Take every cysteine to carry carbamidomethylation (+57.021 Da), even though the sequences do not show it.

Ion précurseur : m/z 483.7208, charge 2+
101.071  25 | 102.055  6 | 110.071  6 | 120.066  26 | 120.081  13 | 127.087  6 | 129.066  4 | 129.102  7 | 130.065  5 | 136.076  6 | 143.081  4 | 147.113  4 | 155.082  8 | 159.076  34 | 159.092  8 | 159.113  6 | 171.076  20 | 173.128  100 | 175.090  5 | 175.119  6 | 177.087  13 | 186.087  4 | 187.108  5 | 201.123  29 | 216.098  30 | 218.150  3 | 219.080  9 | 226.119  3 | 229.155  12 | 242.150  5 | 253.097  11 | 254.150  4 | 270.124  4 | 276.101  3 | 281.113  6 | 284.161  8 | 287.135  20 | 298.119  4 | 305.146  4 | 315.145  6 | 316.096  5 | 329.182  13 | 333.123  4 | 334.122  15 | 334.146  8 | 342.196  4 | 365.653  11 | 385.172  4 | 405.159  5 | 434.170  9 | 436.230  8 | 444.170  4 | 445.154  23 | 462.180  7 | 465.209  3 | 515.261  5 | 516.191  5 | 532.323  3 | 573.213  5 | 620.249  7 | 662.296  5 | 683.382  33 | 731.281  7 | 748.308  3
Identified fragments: 101.071 Imm-Q, 102.055 y1-H2O+, 120.066 y1+, 129.066 internal AG, 159.076 y2-H2O+, 159.092 Imm-W, 173.128 a2+, 177.087 y2+, 186.087 internal AGG, 201.123 b2+, 216.098 y3-H2O+, 219.080 internal M[+15.9949]A, 242.150 internal LQ, 276.101 internal M[+15.9949]AG, 287.135 y4-H2O+, 305.146 y4+, 315.145 internal QW, 329.182 b3+, 333.123 internal M[+15.9949]AGG, 334.122 internal WM[+15.9949], 405.159 internal WM[+15.9949]A, 434.170 y5-H2O+, 462.180 internal QWM[+15.9949], 515.261 b4+, 620.249 y6-H2O+, 662.296 b5+, 748.308 y7-H2O+
Peptide call: SLQWM[+15.9949]AGGT
Match confidence: probable, 95%
Other candidates: none
Mods: oxidation on M5 | Mass error: -0.6 ppm | Source protein: Collagen alpha-1(VI) chain (COL6A1, P12109) | Location: 693-701 | Observed mass: 965.427 Da | Peptide ends: one end was not made by the enzyme | Order not fixed by the main ion series: S1-L2, A6-G7

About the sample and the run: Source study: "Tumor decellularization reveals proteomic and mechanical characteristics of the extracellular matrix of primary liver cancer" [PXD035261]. This sample is of Homo sapiens origin. The sample was digested using trypsin. Spectra were recorded on Orbitrap Fusion Lumos using HCD fragmentation.